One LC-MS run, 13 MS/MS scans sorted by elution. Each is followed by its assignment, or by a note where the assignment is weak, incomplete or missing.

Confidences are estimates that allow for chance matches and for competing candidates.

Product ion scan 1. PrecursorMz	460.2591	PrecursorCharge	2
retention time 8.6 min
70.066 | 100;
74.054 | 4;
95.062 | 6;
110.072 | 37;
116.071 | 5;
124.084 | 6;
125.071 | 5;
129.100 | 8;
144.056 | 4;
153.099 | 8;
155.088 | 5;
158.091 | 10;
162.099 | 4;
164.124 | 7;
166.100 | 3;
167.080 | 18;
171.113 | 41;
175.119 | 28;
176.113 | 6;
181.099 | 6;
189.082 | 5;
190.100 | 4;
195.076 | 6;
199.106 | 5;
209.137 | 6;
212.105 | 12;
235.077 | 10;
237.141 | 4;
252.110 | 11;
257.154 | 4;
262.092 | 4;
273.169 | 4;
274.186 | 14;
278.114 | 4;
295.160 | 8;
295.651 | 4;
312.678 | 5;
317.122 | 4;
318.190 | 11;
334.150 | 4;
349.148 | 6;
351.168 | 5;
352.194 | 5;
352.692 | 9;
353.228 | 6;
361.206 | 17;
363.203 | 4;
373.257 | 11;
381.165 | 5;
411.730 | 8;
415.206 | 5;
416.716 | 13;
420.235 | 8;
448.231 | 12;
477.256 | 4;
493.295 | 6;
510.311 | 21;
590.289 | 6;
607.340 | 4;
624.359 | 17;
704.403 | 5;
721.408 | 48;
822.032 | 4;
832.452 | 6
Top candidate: PTPNHVVR
Confidence in the match: 0.99
Assignments:
  175.119 y1
  274.186 y2
  373.257 y3
  510.311 y4
  624.359 y5
  312.678 y5 2+
  721.408 y6
  361.206 y6 2+
  411.730 y7 2+
  199.106 b2
  158.091 y1-NH3
  257.154 y2-NH3
  493.295 y4-NH3
  352.692 y6-NH3 2+
  181.099 b2-H2O
  171.113 a2
  212.105 int(PN)
  252.110 int(NH)
  448.231 int(PNHV)
  70.066 P immonium
  110.072 H immonium

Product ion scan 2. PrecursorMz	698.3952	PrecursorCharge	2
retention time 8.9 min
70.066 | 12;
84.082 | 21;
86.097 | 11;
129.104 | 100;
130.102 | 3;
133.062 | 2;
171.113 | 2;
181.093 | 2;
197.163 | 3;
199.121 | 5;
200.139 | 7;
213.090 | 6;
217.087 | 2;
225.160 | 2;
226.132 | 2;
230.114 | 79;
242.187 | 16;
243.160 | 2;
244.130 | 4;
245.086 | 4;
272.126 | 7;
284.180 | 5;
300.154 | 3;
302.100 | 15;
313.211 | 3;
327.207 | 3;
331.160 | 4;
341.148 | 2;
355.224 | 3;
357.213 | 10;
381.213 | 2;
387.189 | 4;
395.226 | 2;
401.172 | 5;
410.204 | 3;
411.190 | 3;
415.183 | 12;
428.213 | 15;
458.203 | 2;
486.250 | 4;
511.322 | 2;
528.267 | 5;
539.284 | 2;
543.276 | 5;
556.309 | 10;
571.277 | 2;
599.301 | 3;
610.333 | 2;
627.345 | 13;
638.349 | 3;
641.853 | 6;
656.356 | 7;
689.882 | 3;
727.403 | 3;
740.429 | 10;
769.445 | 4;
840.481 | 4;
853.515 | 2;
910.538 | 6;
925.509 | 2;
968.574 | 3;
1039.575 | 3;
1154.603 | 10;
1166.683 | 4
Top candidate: LKDEGLIAKPTPN
Confidence in the match: 0.99
Assignments:
  133.062 y1
  230.114 y2
  331.160 y3
  428.213 y4
  556.309 y5
  627.345 y6
  740.429 y7
  853.515 y8
  910.538 y9
  1039.575 y10
  1154.603 y11
  641.853 y12 2+
  242.187 b2
  357.213 b3
  486.250 b4
  543.276 b5
  656.356 b6
  769.445 b7
  840.481 b8
  968.574 b9
  1166.683 b11
  213.090 y2-NH3
  410.204 y4-H2O
  411.190 y4-NH3
  539.284 y5-NH3
  225.160 b2-NH3
  638.349 b6-H2O
  689.882 precursor-NH3 2+
  171.113 int(GL)
  200.139 int(AK)
  244.130 int(KD)
  300.154 int(EGL)
  302.100 int(DEG)
  327.207 int(KPT)
  415.183 int(DEGL)
  70.066 P immonium
  84.082 K-NH3 immonium
  86.097 L/I immonium

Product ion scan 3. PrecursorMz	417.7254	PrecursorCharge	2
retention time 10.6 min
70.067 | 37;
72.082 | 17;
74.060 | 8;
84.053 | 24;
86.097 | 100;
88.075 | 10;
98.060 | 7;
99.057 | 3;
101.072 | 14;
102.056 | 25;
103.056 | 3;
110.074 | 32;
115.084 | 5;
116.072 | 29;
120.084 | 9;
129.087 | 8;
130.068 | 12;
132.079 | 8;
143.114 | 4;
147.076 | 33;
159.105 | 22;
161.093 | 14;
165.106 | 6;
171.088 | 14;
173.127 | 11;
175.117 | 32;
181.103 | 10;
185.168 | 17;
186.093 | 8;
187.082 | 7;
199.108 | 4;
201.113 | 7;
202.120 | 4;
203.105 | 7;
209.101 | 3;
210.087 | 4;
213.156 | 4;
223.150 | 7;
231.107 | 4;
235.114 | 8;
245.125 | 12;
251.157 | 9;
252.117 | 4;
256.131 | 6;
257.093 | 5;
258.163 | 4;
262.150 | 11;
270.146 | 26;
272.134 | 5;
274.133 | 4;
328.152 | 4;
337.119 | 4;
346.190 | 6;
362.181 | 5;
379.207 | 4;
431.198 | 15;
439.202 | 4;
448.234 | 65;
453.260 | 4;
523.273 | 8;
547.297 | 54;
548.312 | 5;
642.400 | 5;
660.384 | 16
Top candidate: SSLVWSR
Confidence in the match: 0.99
Assignments:
  175.117 y1
  262.150 y2
  448.234 y3
  547.297 y4
  660.384 y5
  245.125 y2-NH3
  431.198 y3-NH3
  270.146 b3-H2O
  147.076 a2
  185.168 int(LV-CO)
  213.156 int(LV)
  72.082 V immonium
  86.097 L/I immonium

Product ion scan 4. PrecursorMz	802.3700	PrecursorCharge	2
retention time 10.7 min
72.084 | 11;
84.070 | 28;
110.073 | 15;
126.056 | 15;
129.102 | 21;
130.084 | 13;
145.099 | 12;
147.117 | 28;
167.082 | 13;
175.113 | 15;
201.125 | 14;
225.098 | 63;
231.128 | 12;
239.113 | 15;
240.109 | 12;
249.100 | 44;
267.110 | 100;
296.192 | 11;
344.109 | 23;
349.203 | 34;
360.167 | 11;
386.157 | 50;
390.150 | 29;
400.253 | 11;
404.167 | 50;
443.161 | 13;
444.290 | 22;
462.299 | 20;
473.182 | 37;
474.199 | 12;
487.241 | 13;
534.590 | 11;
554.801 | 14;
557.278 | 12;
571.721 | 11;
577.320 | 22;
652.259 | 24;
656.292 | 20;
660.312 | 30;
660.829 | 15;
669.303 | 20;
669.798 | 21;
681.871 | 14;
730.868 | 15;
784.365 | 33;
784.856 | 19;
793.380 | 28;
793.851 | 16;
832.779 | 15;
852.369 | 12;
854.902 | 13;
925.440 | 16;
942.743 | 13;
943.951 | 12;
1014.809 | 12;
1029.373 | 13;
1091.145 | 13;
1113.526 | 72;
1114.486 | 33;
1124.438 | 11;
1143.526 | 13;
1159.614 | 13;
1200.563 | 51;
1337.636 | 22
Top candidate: EHHSPYFEDITTK
Confidence in the match: 0.99
Assignments:
  147.117 y1
  349.203 y3
  462.299 y4
  577.320 y5
  1113.526 y9
  557.278 y9 2+
  1200.563 y10
  1337.636 y11
  669.303 y11 2+
  267.110 b2
  404.167 b3
  571.721 b9 2+
  129.102 y1-H2O
  130.084 y1-NH3
  231.128 y2-NH3
  444.290 y4-H2O
  660.312 y11-H2O 2+
  660.829 y11-NH3 2+
  249.100 b2-H2O
  386.157 b3-H2O
  473.182 b4-H2O
  1124.438 b9-H2O
  669.798 b11-H2O 2+
  239.113 a2
  793.380 precursor-H2O 2+
  793.851 precursor-NH3 2+
  225.098 int(HS)
  652.259 int(PYFED)
  110.073 H immonium

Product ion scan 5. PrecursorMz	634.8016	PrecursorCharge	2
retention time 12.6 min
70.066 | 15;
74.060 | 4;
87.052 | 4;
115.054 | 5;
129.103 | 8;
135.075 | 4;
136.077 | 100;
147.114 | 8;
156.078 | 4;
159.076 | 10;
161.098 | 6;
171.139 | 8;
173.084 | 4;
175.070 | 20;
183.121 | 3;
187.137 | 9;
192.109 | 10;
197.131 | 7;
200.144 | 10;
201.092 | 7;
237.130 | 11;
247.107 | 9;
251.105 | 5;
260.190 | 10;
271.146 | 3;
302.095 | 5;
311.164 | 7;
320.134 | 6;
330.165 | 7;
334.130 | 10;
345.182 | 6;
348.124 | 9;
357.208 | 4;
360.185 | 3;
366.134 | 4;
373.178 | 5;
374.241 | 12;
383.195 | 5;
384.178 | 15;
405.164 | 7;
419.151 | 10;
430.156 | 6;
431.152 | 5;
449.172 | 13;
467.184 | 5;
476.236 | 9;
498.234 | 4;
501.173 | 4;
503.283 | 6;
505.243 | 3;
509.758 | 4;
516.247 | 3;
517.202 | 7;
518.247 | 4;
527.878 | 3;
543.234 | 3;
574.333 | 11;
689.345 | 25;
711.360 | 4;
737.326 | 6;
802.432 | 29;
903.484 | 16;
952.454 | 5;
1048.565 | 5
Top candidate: DSYTIDAENIK
Confidence in the match: 0.99
Assignments:
  147.114 y1
  260.190 y2
  374.241 y3
  503.283 y4
  574.333 y5
  689.345 y6
  345.182 y6 2+
  802.432 y7
  903.484 y8
  366.134 b3
  467.184 b4
  129.103 y1-H2O
  357.208 y3-NH3
  1048.565 y9-H2O
  348.124 b3-H2O
  449.172 b4-H2O
  175.070 a2
  201.092 int(AE)
  251.105 int(SY)
  330.165 int(TID)
  430.156 int(DAEN)
  74.060 T immonium
  136.077 Y immonium

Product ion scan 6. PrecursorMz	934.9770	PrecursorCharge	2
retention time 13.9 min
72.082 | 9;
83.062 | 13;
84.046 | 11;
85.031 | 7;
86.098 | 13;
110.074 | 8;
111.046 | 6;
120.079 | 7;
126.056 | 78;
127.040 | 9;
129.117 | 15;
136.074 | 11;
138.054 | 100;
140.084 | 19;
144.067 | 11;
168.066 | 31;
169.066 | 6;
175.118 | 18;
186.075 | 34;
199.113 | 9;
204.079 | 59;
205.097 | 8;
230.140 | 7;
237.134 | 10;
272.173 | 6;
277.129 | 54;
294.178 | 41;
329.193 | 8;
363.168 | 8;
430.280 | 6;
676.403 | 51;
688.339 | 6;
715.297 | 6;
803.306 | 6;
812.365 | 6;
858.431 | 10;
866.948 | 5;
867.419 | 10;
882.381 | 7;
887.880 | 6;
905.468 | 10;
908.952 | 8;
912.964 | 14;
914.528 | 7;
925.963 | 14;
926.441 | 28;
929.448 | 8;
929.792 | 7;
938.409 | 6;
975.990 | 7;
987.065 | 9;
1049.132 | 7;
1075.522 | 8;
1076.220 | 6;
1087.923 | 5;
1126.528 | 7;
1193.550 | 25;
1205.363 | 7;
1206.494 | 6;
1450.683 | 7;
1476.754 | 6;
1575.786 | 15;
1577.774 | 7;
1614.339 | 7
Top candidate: HRPMIGTGPMDSITTVR
Confidence in the match: 0.60
Assignments:
  175.118 y1
  676.403 y6
  1575.786 y15
  1193.550 b11
  688.339 b13-H2O 2+
  1577.774 b15-H2O
  925.963 precursor-H2O 2+
  926.441 precursor-NH3 2+
  72.082 V immonium
  86.098 L/I immonium
  110.074 H immonium

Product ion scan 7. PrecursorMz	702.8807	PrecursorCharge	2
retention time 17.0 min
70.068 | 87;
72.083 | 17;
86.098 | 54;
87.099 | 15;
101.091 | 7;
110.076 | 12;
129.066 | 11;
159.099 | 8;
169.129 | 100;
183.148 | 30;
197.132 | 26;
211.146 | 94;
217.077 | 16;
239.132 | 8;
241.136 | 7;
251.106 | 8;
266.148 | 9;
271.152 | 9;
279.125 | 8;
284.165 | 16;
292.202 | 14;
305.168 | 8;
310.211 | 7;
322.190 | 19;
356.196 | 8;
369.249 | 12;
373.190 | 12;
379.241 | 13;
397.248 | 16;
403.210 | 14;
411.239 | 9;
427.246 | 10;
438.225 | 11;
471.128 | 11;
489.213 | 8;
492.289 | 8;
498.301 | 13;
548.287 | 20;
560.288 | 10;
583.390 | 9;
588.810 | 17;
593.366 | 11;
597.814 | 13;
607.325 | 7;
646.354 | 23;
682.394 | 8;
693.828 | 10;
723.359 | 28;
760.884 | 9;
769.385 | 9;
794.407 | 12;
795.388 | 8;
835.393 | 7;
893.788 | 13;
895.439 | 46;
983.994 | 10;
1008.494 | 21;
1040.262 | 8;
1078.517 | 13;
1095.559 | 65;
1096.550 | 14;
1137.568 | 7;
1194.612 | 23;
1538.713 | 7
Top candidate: LPVSITAYHTFR
Confidence in the match: 0.99
Assignments:
  322.190 y2
  560.288 y4
  723.359 y5
  794.407 y6
  895.439 y7
  1008.494 y8
  1095.559 y9
  548.287 y9 2+
  1194.612 y10
  597.814 y10 2+
  646.354 y11 2+
  211.146 b2
  310.211 b3
  397.248 b4
  682.394 b7
  305.168 y2-NH3
  1078.517 y9-NH3
  588.810 y10-H2O 2+
  292.202 b3-H2O
  379.241 b4-H2O
  593.366 b6-H2O
  183.148 a2
  369.249 a4
  197.132 int(PV)
  266.148 int(PVS-H2O)
  284.165 int(PVS)
  70.068 P immonium
  72.083 V immonium
  86.098 L/I immonium
  1096.550 y9 M+1

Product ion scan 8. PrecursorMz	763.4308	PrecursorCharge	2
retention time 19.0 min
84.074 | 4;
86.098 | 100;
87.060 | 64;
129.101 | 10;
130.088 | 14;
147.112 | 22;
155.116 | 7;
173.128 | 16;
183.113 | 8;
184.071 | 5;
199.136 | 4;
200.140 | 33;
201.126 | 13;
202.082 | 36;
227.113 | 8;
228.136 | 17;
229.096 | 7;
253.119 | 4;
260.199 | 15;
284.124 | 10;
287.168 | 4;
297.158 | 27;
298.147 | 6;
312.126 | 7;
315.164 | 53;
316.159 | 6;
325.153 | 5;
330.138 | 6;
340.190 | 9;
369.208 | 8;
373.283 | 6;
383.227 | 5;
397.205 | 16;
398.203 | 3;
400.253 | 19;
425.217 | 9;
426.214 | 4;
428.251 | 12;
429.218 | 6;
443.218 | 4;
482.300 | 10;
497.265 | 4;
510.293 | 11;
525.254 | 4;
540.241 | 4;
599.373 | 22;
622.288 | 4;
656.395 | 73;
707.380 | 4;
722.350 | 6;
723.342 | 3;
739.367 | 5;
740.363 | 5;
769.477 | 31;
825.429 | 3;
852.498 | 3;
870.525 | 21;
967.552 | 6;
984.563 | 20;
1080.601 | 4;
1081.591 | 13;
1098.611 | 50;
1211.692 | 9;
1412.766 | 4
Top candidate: ISNINNTIGPELIK
Confidence in the match: 0.99
Assignments:
  147.112 y1
  373.283 y3
  599.373 y5
  656.395 y6
  769.477 y7
  870.525 y8
  984.563 y9
  1098.611 y10
  1211.692 y11
  1412.766 y13
  315.164 b3
  428.251 b4
  129.101 y1-H2O
  130.088 y1-NH3
  1080.601 y10-H2O
  1081.591 y10-NH3
  183.113 b2-H2O
  297.158 b3-H2O
  739.367 b7-H2O
  173.128 a2
  287.168 a3
  400.253 a4
  184.071 int(SN-H2O)
  200.140 int(NI-CO)
  202.082 int(SN)
  228.136 int(NI)
  229.096 int(NN)
  284.124 int(GPE)
  312.126 int(NNT-H2O)
  330.138 int(NNT)
  340.190 int(PEL)
  369.208 int(TIGP)
  397.205 int(IGPE)
  443.218 int(INNT)
  86.098 L/I immonium
  398.203 int(IGPE) M+1

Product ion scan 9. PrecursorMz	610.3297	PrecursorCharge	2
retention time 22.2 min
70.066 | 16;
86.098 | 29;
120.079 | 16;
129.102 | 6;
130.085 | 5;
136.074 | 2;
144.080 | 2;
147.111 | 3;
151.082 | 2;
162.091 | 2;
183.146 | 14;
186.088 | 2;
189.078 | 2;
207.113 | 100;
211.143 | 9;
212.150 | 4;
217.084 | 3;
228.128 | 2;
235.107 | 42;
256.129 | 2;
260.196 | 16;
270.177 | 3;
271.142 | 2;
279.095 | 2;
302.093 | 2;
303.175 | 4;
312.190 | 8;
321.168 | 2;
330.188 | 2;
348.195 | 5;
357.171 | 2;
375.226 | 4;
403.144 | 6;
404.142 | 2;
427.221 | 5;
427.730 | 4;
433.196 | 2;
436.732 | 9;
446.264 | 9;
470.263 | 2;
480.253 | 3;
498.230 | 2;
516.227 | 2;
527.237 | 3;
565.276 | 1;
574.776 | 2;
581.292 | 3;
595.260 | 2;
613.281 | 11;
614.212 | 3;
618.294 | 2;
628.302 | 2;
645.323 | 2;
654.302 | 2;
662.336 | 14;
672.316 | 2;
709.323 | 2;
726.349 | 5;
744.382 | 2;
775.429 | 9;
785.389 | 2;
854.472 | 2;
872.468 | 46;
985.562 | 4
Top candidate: SFLPITDADLK
Confidence in the match: 0.99
Assignments:
  147.111 y1
  260.196 y2
  375.226 y3
  446.264 y4
  662.336 y6
  775.429 y7
  872.468 y8
  436.732 y8 2+
  985.562 y9
  235.107 b2
  348.195 b3
  129.102 y1-H2O
  130.085 y1-NH3
  645.323 y6-NH3
  854.472 y8-H2O
  427.730 y8-H2O 2+
  330.188 b3-H2O
  427.221 b4-H2O
  207.113 a2
  183.146 int(LP-CO)
  211.143 int(LP)
  217.084 int(TD)
  302.093 int(DAD)
  312.190 int(PIT)
  403.144 int(TDAD)
  613.281 int(PITDAD)
  70.066 P immonium
  86.098 L/I immonium
  120.079 F immonium
  404.142 int(TDAD) M+1

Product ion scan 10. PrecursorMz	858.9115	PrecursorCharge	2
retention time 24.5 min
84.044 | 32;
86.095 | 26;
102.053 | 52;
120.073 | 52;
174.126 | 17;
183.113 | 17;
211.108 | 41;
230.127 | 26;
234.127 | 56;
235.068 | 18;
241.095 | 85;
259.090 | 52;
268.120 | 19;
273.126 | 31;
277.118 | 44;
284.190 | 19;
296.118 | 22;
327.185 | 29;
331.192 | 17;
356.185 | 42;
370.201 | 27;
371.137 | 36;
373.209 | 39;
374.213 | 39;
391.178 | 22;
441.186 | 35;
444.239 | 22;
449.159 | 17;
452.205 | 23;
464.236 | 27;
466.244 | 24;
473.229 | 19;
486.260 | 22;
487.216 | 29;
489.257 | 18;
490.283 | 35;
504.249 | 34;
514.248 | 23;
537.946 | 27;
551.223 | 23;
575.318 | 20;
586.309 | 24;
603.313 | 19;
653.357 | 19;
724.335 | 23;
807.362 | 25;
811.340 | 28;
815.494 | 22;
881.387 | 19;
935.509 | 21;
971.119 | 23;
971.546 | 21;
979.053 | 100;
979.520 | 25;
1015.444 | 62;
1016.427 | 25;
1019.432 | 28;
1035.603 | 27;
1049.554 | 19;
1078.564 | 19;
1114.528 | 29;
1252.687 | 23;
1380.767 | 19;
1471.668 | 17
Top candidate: LNFEVVGFSEMTESK
Confidence in the match: 0.90
Assignments:
  464.236 y4
  724.335 y6
  811.340 y7
  1015.444 y9
  1114.528 y10
  504.249 b4
  603.313 b5
  1471.668 y13-H2O
  211.108 b2-NH3
  487.216 b4-NH3
  586.309 b5-NH3
  575.318 a5
  84.044 E-H2O immonium
  86.095 L/I immonium
  102.053 E immonium

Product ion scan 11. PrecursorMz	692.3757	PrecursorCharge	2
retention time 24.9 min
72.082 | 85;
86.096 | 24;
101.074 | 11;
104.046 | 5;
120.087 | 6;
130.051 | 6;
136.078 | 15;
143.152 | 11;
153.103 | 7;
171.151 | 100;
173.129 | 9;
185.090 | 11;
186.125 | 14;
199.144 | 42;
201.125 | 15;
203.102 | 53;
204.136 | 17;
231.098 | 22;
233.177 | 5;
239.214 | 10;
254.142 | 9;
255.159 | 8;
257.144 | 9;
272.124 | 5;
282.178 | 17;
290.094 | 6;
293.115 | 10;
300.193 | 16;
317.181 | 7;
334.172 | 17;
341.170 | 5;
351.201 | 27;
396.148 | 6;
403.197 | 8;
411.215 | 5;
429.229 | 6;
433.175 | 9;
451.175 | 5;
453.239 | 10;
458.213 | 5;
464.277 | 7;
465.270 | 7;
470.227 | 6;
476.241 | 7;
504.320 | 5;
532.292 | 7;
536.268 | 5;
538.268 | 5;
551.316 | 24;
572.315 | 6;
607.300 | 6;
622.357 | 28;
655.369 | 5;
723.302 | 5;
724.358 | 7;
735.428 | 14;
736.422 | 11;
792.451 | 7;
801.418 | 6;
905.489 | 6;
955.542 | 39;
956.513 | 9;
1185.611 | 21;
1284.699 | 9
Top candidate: VVTEYGIASLFGK
Confidence in the match: 0.99
Assignments:
  204.136 y2
  351.201 y3
  464.277 y4
  551.316 y5
  622.357 y6
  735.428 y7
  792.451 y8
  955.542 y9
  1185.611 y11
  1284.699 y12
  199.144 b2
  300.193 b3
  429.229 b4
  186.125 y2-H2O
  334.172 y3-NH3
  282.178 b3-H2O
  411.215 b4-H2O
  171.151 a2
  173.129 int(VT-CO)
  201.125 int(VT)
  203.102 int(TE-CO)
  231.098 int(TE)
  293.115 int(EY)
  451.175 int(TEYG)
  72.082 V immonium
  86.096 L/I immonium
  136.078 Y immonium
  736.422 y7 M+1

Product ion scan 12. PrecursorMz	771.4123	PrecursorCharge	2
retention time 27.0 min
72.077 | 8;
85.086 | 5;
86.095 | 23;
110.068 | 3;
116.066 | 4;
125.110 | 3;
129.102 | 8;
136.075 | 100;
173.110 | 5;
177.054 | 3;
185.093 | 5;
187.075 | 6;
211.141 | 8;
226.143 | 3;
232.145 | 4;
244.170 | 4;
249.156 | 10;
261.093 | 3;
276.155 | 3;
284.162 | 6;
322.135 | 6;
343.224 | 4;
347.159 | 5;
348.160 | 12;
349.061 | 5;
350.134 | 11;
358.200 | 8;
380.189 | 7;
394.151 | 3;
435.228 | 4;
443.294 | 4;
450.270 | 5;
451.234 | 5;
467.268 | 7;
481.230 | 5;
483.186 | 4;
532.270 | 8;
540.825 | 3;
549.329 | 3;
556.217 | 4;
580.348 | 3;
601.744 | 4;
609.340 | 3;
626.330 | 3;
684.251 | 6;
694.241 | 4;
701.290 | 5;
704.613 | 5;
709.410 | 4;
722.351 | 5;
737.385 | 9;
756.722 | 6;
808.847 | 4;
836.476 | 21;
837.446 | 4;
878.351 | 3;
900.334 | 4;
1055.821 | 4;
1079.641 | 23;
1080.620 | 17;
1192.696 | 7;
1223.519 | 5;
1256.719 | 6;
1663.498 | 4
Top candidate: ADYIPIFLHEVPK
Confidence in the match: 0.50
Assignments:
  244.170 y2
  343.224 y3
  609.340 y5
  1079.641 y9
  1192.696 y10
  187.075 b2
  350.134 b3
  129.102 y1-H2O
  322.135 a3
  86.095 L/I immonium
  136.075 Y immonium

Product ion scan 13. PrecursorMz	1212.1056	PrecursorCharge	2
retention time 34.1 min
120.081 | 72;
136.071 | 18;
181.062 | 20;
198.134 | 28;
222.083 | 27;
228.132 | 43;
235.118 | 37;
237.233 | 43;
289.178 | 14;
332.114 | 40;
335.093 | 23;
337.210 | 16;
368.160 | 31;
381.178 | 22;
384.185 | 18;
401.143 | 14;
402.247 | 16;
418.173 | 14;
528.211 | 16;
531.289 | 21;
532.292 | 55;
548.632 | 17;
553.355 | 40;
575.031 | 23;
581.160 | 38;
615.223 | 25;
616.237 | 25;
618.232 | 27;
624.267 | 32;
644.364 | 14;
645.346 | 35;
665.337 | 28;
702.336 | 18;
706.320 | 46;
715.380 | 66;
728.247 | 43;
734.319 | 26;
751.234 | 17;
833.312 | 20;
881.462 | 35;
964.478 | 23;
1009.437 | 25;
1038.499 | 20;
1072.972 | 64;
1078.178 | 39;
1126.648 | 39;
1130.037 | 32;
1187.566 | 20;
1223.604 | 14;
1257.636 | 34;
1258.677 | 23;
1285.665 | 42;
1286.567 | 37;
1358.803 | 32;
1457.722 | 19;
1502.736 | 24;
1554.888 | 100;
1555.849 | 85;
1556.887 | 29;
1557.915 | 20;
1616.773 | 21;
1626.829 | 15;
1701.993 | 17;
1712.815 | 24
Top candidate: SQSTNDSFPTVMQVALALEINR with an M+2 precursor
Confidence in the match: 0.75
Alternative assignments: SQSTN(+0.98)DSFPTVMQVALALEINR with an M+1 precursor, probability 0.10
Deamidation and a 13C precursor both add about 1 Da.
Assignments (top candidate):
  402.247 y3
  531.289 y4
  644.364 y5
  1126.648 y10
  1554.888 y14
  1701.993 y15
  615.223 b6-H2O
  616.237 b6-NH3
  120.081 F immonium
  532.292 y4 M+1

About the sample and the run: Sample organism: Apis mellifera. Semen from mature males pooled, sperm pelleted by repeated centrifugation in Hayes solution; trypsin digestion; MudPIT: strong cation exchange then C18 reverse-phase HPLC on Agilent QTOF; 2D PAGE spots on C18 with Agilent ion trap. Sample conditions: material: sperm; time: adult male, 2-3 weeks after emergence; method: MudPIT, strong cation exchange then C18, Agilent QTOF. Enzymatic digestion was performed using trypsin.